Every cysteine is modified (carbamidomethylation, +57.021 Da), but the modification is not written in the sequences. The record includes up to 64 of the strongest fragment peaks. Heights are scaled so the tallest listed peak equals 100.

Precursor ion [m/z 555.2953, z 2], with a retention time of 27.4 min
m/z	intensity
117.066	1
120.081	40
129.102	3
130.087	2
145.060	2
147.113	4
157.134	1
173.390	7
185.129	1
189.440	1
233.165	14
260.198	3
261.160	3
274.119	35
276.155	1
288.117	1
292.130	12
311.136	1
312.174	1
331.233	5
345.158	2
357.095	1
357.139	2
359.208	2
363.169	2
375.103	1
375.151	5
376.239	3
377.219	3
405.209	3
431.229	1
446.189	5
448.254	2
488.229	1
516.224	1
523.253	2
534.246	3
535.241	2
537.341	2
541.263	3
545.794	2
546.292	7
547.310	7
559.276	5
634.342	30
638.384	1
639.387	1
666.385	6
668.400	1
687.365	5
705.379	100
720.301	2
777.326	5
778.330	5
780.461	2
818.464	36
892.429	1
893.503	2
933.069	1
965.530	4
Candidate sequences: {"GSFIASSEALK": "99%"}
Monoisotopic mass: 1108.5764 Da
Precursor mass error: -0.4 ppm
Explained intensity: 80%
Bonds covered: 8 of 10
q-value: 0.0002
Protein match: LarA-like N-terminal domain-containing protein (FEAC_14380, A0A0D8FUL5)
Location: 286-296
Protein's organism: Ferrimicrobium acidiphilum
Precursor neutral mass: 1108.576 Da
Fragment matches:
y1: 147.113
y2: 260.198
y3: 331.233
y5: 547.310
y6: 634.342
y7: 705.379
y8: 818.464
y9: 965.530
b2: 145.060
b3: 292.130
b4: 405.209
y1-H2O: 129.102
y1-NH3: 130.087
y7-H2O: 687.365
b3-H2O: 274.119
a2: 117.066
a4: 377.219
p-H2O++: 546.292
IA-CO internal: 157.134
IA internal: 185.129
FI-CO internal: 233.165
FI internal: 261.160
SEA internal: 288.117
ASSE internal: 375.151
immonium F: 120.081

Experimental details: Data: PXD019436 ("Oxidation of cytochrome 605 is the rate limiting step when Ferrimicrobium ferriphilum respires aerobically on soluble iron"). Sampled organism(s): Ferrimicrobium acidiphilum DSM 19497. Sample details: run type: fraction series; strain: DSM 19497; material: cells; fraction: basic reverse phase fraction 07. The proteins had been digested by trypsin. Precursors were fragmented using HCD; instrument: Orbitrap Fusion.